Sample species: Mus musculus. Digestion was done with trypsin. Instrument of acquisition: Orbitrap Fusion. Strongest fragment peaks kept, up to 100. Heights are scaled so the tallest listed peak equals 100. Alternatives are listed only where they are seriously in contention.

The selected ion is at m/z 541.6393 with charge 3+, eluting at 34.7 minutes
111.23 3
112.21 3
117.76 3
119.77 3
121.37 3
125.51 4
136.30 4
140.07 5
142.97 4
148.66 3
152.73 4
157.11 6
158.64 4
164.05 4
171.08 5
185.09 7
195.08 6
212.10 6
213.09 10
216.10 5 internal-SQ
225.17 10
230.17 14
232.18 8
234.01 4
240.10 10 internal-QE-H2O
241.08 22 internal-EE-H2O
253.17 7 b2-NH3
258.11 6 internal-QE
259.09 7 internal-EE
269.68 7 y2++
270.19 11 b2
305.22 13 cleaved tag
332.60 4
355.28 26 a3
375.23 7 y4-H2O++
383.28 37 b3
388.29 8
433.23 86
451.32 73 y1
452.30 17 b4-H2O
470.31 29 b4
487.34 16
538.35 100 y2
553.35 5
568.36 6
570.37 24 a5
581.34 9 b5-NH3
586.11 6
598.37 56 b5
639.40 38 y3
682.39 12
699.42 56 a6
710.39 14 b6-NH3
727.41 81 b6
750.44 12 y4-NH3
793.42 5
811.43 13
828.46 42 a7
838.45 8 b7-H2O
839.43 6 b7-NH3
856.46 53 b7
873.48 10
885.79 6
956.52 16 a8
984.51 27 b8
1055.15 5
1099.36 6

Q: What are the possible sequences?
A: RLLSQEEQTSK[TMTpro] - 99%

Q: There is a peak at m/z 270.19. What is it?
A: m/z 270.19 represents b2, namely the first 2 residues (RL), charge 1+.

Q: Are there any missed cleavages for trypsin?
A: The chain stayed uncut after R1, which makes 1.

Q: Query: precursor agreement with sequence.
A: Calculated m/z 541.6393 implies an error of +0.1 ppm.